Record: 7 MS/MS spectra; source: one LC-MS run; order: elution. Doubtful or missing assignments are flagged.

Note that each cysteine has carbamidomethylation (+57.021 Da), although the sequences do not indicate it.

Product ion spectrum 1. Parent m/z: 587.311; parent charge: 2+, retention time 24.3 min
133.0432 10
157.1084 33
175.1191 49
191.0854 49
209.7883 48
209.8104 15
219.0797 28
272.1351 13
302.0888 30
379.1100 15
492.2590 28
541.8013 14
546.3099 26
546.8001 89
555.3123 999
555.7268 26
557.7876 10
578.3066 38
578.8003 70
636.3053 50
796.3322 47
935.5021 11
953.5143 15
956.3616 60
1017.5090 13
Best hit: RPGSM[+15.9949]GAVINR, possible
Interpreted peaks: precursor-CH4SO^2+ 555.3123, precursor-NH3^2+ 578.8003, y1 175.1191, precursor-H2O^2+ 578.3066, y1-H2O 157.1084, y10-CH4SO 953.5143, y2-NH3 272.1351, y10 1017.5090, b10-CH4SO 935.5021

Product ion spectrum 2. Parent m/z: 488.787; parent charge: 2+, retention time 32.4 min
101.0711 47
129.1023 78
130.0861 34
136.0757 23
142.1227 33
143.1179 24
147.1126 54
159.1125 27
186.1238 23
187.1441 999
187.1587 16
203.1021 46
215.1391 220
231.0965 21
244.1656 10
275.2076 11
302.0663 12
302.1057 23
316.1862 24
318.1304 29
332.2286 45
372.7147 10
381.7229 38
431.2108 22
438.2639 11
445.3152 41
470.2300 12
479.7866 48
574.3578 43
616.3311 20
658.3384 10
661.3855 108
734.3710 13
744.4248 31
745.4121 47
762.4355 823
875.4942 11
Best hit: TITSELGKK, confident
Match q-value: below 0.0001
Interpreted peaks: a2 187.1441, y7 762.4355, b2 215.1391, y6 661.3855, y1-H2O 129.1023, y1 147.1126, precursor-H2O^2+ 479.7866, y7-NH3 745.4121, y3 332.2286, y5 574.3578, y4 445.3152, y7^2+ 381.7229, y1-NH3 130.0861, y7-H2O 744.4248, int(TSE) 318.1304, b3 316.1862, int(GK) 186.1238, int(ITSE) 431.2108, y2 275.2076, y8^2+ 438.2639, y7-H2O^2+ 372.7147

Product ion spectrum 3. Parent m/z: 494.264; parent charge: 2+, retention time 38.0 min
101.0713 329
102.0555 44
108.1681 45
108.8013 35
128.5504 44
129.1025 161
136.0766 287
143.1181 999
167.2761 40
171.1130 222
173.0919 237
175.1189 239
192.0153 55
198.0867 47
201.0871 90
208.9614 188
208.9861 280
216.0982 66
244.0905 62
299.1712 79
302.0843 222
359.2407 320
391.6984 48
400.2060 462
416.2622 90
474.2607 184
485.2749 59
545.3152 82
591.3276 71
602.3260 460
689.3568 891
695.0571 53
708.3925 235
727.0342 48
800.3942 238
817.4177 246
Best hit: GIQSGADAIR, confident
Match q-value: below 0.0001
Interpreted peaks: a2 143.1181, y7 689.3568, y8-H2O^2+ 400.2060, y6 602.3260, imm. Q 101.0713, y3 359.2407, y8 817.4177, y1 175.1189, y8-NH3 800.3942, b2 171.1130, b3 299.1712, int(QS) 216.0982, int(GAD) 244.0905, int(QS-H2O) 198.0867

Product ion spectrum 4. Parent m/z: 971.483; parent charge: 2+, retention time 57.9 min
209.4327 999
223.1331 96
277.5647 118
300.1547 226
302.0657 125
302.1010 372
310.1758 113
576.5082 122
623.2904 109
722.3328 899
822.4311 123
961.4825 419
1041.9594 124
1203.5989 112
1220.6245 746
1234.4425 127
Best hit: VEAVLSHQDQIPGEEYK, possible
Interpreted peaks: y6 722.3328, b11 1220.6245, b9-H2O 961.4825, b3 300.1547, y2 310.1758, b11-NH3 1203.5989

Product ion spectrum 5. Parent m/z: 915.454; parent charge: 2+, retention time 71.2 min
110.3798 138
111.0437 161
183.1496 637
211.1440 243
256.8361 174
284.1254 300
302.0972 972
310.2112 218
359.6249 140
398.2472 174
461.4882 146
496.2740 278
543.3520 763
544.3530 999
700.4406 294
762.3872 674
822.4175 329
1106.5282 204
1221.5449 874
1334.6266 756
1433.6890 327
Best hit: GEPIVLDETNPAAQGYR, probable
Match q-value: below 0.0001
Interpreted peaks: y11 1221.5449, y12 1334.6266, y7 762.3872, int(PI-CO) 183.1496, y15^2+ 822.4175, y13 1433.6890, b3 284.1254, b5 496.2740, int(PI) 211.1440, int(PIV) 310.2112, y10 1106.5282

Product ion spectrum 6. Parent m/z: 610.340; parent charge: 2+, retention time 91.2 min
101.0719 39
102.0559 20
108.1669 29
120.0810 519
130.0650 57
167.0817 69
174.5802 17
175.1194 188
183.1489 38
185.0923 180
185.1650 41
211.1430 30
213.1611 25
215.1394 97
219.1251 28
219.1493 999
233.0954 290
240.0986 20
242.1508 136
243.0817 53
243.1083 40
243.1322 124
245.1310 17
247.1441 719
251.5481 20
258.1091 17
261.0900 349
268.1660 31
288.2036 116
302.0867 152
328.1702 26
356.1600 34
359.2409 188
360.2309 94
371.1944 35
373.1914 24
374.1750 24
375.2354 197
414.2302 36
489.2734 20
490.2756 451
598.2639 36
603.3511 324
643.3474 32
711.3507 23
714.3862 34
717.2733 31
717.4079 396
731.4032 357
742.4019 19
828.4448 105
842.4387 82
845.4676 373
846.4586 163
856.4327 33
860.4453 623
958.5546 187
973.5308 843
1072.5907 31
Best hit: FVIEQLDSLR, probable
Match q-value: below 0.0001
Interpreted peaks: a2 219.1493, y8 973.5308, b2 247.1441, y7 860.4453, imm. F 120.0810, y6 731.4032, y5 603.3511, y3 375.2354, y1 175.1194, int(QL) 242.1508, int(IE) 243.1322, y2 288.2036, int(IE-CO) 215.1394, b3 360.2309, y7-H2O 842.4387, int(VI-CO) 185.1650, imm. Q 101.0719, int(IEQ) 371.1944, y6-NH3 714.3862, y9 1072.5907, int(VI) 213.1611, imm. E 102.0559, b4 489.2734, int(EQ-H2O) 240.0986, int(EQ) 258.1091
Probable second peptide in the scan: EMIQNIMALR [z=2] - b2 261.0900, y3 359.2409, b3 374.1750, y6 717.4079, y7 845.4676, y8 958.5546

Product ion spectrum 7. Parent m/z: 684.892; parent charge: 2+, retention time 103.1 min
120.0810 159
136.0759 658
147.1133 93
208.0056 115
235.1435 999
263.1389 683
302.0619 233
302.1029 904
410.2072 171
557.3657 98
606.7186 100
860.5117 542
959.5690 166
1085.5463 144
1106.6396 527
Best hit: VYFVDASTILLK, probable
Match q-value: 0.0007
Interpreted peaks: a2 235.1435, b2 263.1389, imm. Y 136.0759, y8 860.5117, y10 1106.6396, b3 410.2072, y9 959.5690, imm. F 120.0810, y1 147.1133

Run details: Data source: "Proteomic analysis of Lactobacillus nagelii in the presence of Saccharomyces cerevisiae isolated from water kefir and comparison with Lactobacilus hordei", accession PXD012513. Cleavage enzyme: trypsin. MS/MS on Q Exactive HF, fragmentation by HCD.